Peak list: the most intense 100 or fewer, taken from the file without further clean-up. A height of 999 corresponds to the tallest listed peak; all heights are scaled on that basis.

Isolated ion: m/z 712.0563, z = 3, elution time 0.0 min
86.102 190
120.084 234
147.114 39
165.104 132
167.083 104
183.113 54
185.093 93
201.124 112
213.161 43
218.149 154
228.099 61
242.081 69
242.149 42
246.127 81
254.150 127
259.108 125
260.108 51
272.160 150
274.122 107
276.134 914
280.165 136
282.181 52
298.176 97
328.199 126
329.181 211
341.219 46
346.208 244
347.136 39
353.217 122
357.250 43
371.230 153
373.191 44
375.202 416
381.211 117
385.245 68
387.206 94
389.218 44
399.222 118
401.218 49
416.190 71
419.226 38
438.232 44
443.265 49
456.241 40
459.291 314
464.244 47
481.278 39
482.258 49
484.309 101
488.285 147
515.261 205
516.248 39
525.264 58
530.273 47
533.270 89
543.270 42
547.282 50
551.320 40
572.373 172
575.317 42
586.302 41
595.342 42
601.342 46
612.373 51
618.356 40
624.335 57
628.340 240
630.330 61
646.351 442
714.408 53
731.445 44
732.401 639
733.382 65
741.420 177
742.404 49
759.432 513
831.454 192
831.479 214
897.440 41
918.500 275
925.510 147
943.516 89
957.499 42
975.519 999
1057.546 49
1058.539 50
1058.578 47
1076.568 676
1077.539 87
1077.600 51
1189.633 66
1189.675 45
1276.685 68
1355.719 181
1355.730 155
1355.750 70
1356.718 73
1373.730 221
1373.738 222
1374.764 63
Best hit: FQVVSSLPSLTGSVC[Carbamidomethyl]LLQAK
Conf.: strong, 90%
Alternative assignments: none close
Molecular formula: C95H160N24O29S; Precursor mass error: -1.5 ppm; Intensity explained: 60%; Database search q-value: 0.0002; Source protein: Thiol peroxidase (tpx, A0AB74KL39); Precursor neutral mass: 2133.147 Da; Residues whose order the peaks leave open: F1-Q2, V4-L7
Matched peaks:
* 120.084 = immonium F
* 147.114 = y1
* 167.083 = internal-PS-H2O
* 185.093 = internal-PS
* 201.124 = y2-NH3
* 218.149 = y2
* 242.149 = internal-LQ
* 246.127 = internal-C[Carbamidomethyl]L-CO
* 254.150 = internal-LTG-H2O
* 259.108 = b2-NH3
* 272.160 = internal-LTG
* 274.122 = internal-C[Carbamidomethyl]L
* 276.134 = b2
* 280.165 = internal-SLP-H2O
* 298.176 = internal-SLP
* 328.199 = y3-H2O
* 329.181 = y3-NH3
* 346.208 = y3
* 347.136 = internal-SVC[Carbamidomethyl]
* 373.191 = internal-VC[Carbamidomethyl]L
* 375.202 = b3
* 387.206 = internal-C[Carbamidomethyl]LL
* 399.222 = internal-PSLT
* 456.241 = internal-PSLTG
* 459.291 = y4
* 515.261 = internal-C[Carbamidomethyl]LLQ
* 530.273 = y10-NH3^2
* 572.373 = y5
* 595.342 = y11^2
* 630.330 = b6-H2O
* 732.401 = y6
* 831.479 = y7
* 918.500 = y8
* 957.499 = y9-H2O
* 975.519 = y9
* 1058.578 = b10
* 1076.568 = y10
* 1189.675 = y11
* 1276.685 = y12
* 1355.730 = y13-H2O
* 1373.738 = y13

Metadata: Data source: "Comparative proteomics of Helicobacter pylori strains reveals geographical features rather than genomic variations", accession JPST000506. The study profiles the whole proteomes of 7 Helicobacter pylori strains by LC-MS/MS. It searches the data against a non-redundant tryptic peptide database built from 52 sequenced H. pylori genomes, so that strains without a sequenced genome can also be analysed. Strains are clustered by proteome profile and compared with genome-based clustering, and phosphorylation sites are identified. Experimental condition: organism: Helicobacter pylori. Proteolytic enzyme: trypsin.